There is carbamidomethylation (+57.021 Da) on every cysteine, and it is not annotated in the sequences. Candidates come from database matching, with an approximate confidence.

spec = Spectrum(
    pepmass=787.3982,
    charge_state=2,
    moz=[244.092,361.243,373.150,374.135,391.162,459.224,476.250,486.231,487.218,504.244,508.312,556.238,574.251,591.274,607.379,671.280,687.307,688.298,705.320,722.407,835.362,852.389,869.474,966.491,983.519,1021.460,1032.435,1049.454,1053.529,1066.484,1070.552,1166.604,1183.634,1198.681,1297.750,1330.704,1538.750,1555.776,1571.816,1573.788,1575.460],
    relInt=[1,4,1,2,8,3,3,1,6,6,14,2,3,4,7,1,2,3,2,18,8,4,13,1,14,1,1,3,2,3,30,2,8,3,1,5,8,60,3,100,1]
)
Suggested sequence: QDFLSNFDVFK[hydroxyisobutyryl]K (good, 90%)
Modified residues: hydroxyisobutyrylation on K11
Molecular formula: C74H108N16O22
Calculated mass: 1572.7824 Da
Intensity explained: 77%
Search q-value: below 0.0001
Species: Mus musculus
Precursor neutral mass: 1572.782 Da
Stretches of unproven order: Q1-D2, K11-K12
Ion assignments: 244.092 [b2] | 361.243 [y2] | 373.150 [b3-H2O] | 374.135 [b3-NH3] | 391.162 [b3] | 476.250 [a4] | 486.231 [b4-H2O] | 487.218 [b4-NH3] | 504.244 [b4] | 508.312 [y3] | 574.251 [b5-NH3] | 591.274 [b5] | 607.379 [y4] | 687.307 [b6-H2O] | 688.298 [b6-NH3] | 705.320 [b6] | 722.407 [y5] | 835.362 [b7-NH3] | 852.389 [b7] | 869.474 [y6] | 966.491 [y7-NH3] | 983.519 [y7] | 1049.454 [b9-NH3] | 1053.529 [y8-NH3] | 1066.484 [b9] | 1070.552 [y8] | 1166.604 [y9-NH3] | 1183.634 [y9] | 1330.704 [y10] | 1573.788 [parent]

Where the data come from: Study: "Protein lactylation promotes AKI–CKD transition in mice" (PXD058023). Taxon: Mus musculus. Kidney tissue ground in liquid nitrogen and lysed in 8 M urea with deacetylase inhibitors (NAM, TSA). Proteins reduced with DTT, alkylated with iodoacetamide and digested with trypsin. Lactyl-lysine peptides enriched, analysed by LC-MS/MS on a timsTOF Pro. Sample details: material: kidney. Digestion was done with trypsin. Mass spectrometer used: timsTOF Pro. Fragments with a clear isotope pattern were recalculated as singly charged ions.